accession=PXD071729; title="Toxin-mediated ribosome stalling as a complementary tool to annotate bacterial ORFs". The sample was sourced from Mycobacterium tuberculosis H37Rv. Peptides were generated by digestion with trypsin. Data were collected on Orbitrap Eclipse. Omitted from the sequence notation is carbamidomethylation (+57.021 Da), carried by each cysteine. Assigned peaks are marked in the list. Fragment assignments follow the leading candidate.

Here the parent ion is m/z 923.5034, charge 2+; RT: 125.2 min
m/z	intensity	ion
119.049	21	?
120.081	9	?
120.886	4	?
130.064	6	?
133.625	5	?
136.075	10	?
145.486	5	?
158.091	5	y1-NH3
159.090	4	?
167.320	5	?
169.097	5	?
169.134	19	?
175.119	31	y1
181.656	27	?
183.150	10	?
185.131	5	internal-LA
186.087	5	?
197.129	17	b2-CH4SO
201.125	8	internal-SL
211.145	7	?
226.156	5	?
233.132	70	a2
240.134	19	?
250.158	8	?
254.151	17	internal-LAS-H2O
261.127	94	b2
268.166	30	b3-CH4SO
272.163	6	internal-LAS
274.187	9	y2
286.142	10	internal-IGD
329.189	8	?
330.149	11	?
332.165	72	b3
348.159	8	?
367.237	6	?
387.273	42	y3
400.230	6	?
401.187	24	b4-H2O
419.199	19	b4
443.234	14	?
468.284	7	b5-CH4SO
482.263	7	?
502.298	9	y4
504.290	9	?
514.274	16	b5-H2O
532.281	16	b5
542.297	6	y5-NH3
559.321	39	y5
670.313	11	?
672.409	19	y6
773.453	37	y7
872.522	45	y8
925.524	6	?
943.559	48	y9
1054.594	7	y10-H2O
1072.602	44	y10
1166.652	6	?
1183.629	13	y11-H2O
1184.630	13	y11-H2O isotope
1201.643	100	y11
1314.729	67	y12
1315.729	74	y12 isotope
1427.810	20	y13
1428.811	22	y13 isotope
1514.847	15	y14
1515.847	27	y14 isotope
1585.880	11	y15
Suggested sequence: M(+15.99)LASLIEEAVTIGDLVR [99%]
PTMs: oxidation on M1; Molecular formula: C80H140N20O27S; Monoisotopic mass: 1844.9918 Da; Mass error: +0.3 ppm; Intensity explained: 81%; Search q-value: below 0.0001; Source protein: Trk system potassium uptake protein TrkA (trkA, P9WFZ3); Organism: Mycobacterium tuberculosis; Neutral mass: 1844.992 Da; Residues whose order the peaks leave open: M1-L2